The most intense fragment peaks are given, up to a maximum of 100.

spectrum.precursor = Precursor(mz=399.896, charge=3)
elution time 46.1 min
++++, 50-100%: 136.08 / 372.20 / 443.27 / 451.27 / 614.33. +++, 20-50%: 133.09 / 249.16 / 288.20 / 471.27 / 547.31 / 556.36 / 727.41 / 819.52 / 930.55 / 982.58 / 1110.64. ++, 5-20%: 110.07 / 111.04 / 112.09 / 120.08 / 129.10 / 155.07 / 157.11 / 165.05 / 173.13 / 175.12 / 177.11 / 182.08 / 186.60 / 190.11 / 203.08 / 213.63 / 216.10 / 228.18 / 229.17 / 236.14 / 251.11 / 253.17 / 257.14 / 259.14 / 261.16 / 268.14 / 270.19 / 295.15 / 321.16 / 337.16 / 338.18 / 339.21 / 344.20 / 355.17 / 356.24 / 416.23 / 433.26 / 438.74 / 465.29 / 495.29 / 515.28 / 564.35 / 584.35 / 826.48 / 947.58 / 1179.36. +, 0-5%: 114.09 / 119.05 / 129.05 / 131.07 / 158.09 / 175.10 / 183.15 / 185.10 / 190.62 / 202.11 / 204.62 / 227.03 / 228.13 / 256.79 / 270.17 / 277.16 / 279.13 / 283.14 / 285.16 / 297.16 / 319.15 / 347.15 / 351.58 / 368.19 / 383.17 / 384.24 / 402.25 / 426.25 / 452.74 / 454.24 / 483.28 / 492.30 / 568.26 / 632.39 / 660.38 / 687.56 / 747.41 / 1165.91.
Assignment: SQRVLYIRY, almost certain
PTMs: none
Molecular formula: C55H88N16O14
Matched intensity: 59%
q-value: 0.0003
Taxon: Homo sapiens
Observed mass: 1196.666 Da
Stretches of unproven order: none
Peak labels:
182.08: y1
338.18: y2
451.27: y3
614.33: y4
727.41: y5
826.48: y6
982.58: y7
1110.64: y8
216.10: b2
372.20: b3
186.60: b3++
471.27: b4
236.14: b4++
584.35: b5
747.41: b6
321.16: y2-NH3
433.26: y3-H2O
483.28: y7-NH3++
547.31: y8-NH3++
355.17: b3-NH3
454.24: b4-NH3
344.20: a3
443.27: a4
556.36: a5
249.16: int LY-CO
270.19: int IR
277.16: int LY
384.24: int QRV
112.09: Imm-R-NH3
136.08: Imm-Y

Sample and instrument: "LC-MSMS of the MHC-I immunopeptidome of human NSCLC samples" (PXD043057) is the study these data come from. Sampled organism(s): Homo sapiens. Experimental condition: material: lung tumor tissue; clinical group: non-small cell lung carcinoma; extract: MHC class I immunoprecipitation (W6/32), eluted peptides. No digest: the peptides were measured without adding a protease. Acquisition instrument: orbitrap.